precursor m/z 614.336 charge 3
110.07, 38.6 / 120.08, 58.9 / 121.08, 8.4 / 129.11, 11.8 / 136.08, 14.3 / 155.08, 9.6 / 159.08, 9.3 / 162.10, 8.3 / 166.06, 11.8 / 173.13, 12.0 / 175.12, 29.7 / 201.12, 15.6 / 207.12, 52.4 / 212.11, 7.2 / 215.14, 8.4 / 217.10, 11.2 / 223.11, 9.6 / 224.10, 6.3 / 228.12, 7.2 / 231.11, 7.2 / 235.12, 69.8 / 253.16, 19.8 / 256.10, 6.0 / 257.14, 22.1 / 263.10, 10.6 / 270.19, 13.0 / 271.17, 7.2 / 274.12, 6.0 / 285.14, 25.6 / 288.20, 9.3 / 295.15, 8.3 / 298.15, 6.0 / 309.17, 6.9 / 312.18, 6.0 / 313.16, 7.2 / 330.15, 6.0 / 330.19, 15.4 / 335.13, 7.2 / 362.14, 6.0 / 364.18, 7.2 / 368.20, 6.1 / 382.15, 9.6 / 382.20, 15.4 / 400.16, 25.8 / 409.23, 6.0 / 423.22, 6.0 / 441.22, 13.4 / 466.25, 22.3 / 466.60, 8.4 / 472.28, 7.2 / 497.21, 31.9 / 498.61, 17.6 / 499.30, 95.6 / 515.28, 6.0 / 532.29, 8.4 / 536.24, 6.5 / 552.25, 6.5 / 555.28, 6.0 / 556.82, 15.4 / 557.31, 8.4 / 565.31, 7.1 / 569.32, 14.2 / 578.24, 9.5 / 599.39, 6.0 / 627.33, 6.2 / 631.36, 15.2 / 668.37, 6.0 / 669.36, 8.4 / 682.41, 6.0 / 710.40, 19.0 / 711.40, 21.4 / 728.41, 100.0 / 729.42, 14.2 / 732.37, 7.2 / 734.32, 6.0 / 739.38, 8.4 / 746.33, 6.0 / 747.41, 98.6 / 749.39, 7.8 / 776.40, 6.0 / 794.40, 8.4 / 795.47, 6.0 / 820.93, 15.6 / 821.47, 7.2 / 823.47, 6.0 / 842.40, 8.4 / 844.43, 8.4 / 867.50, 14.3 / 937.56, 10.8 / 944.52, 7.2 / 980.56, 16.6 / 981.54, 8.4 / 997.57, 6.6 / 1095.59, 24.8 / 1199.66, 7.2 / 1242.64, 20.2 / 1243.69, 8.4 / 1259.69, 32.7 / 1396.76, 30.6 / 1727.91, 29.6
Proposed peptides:
1) ISFPHFDLRPGSAQLR	fairly high
Modifications: none
Formula: C84H129N25O22
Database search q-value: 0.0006
Precursor neutral mass: 1839.986 Da
Order not shown by the fragments: L8-R9, G11-Q14
Annotation: {"110.07": "imm H", "120.08": "imm F", "155.08": "int. PG", "173.13": "a2", "175.12": "y1", "201.12": "b2", "235.12": "int. PH", "257.14": "int. HF-CO", "263.10": "int. FD", "270.19": "y2-H2O", "271.17": "y2-NH3", "285.14": "int. HF", "288.20": "y2", "400.16": "int. HFD", "497.21": "int. PHFD", "498.61": "y13+++", "499.30": "y9++", "556.82": "y10++", "557.31": "y5-NH3", "631.36": "y6", "710.40": "y7-H2O", "728.41": "y7", "747.41": "y13++", "820.93": "y14++", "980.56": "y9-NH3", "997.57": "y9", "1095.59": "b9-H2O", "1242.64": "y11-NH3", "1259.69": "y11", "1396.76": "y12", "1727.91": "y15"}

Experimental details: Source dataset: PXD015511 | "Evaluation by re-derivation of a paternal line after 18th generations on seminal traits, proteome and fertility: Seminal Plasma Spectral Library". Sample organism: Oryctolagus cuniculus. The study asks whether 18 generations of selection for daily weight gain in a paternal rabbit line changed semen traits, the seminal plasma and sperm proteome, and fertility, by comparing two groups re-derived from vitrified embryos. These runs form a spectral library: a pool of seminal plasma from both groups, split into gel slices and run in data-dependent mode to support later SWATH quantification. Proteins were subjected to digestion with trypsin. The mass spectrometer used for acquisition was TripleTOF 5600.